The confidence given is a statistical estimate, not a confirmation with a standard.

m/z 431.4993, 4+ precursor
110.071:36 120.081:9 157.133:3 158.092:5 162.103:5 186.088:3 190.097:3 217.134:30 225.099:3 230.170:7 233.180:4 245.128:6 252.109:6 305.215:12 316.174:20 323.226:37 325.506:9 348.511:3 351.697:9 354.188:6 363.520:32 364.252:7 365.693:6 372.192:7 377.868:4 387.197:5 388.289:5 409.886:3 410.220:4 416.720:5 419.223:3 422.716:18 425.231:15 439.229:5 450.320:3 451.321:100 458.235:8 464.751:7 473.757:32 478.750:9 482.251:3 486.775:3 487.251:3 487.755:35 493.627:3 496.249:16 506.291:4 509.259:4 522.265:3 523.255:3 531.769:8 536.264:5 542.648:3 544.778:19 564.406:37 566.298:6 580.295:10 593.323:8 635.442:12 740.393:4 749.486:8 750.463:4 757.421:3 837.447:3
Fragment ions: 451.321: y1+ +K[+304.2071] | 564.406: y2+ +L | 635.442: y3+ +A | 749.486: y4+ +N | 837.447: b5+ | 487.755: b6++ +H | 544.778: b7++ +N | 580.295: b8++ +A | 478.750: b6-H2O++ | 536.264: b7-NH3++ | 158.092: int. NA-CO | 186.088: int. NA | 225.099: int. SH | 252.109: int. HN | 110.071: imm H | 120.081: imm F | 305.215: cleaved tag
Top candidate: [+304.2071]-PFSNSHNALK[+304.2071]
Estimated confidence: very high, 99%
Runners-up: none close
Mods: a TMTpro tag on the N-terminus and a TMTpro tag on K10 | Calculated monoisotopic mass: 1721.9710 Da | Share of listed intensity explained: 44% | Cleavages seen: 5 of 9 | Organism: Homo sapiens | Observed mass: 1721.968 Da | Residues whose order the peaks leave open: P1-S5

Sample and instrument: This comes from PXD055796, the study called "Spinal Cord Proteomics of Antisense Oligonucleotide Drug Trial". The sample analysed here came from Homo sapiens. Conditions of this sample: run type: fraction series; material: spinal cord tissue; extract: high-pH reversed-phase peptide fraction; fraction: 28. Proteins were digested with trypsin. Setup: Orbitrap Astral, HCD.